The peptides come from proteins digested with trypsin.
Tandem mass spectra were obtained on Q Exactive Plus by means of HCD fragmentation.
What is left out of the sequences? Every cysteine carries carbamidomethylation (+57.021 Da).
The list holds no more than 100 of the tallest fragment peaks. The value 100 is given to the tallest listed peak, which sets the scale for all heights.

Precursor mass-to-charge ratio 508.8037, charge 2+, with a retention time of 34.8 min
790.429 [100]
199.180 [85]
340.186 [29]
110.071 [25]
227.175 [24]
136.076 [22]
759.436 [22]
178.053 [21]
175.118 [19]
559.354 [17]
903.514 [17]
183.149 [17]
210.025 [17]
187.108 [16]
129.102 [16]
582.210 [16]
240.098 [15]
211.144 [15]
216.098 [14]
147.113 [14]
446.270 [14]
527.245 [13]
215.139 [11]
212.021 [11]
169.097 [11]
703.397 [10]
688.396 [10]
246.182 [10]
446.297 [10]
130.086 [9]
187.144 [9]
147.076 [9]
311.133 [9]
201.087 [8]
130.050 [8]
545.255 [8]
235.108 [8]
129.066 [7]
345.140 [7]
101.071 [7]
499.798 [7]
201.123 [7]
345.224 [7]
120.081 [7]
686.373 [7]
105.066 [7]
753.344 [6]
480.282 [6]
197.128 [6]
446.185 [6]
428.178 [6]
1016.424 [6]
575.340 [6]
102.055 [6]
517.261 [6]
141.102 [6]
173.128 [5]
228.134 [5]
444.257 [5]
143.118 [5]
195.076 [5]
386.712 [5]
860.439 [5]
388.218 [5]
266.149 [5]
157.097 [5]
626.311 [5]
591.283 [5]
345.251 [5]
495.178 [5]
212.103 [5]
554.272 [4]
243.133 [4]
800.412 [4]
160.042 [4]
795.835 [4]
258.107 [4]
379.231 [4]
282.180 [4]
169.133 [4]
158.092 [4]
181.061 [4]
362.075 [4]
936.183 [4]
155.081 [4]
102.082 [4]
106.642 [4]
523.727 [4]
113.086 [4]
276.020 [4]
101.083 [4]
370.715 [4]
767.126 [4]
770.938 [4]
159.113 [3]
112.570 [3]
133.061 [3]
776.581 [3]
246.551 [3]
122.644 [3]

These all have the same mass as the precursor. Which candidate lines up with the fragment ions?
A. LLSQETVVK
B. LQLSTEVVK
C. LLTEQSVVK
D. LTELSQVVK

A = LLSQETVVK.

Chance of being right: 0.99
Peak labels: 790.429 y7, 199.180 a2, 227.175 b2, 903.514 y8, 129.102 y1-H2O, 147.113 y1, 215.139 y4-NH3++, 703.397 y6, 246.182 y2, 446.297 y4, 130.086 y1-NH3, 345.140 internal SQE, 101.071 Imm-Q, 499.798 parent-H2O++, 686.373 y6-NH3, 446.185 internal SQET, 575.340 y5, 102.055 Imm-E, 386.712 y7-H2O++, 345.251 y3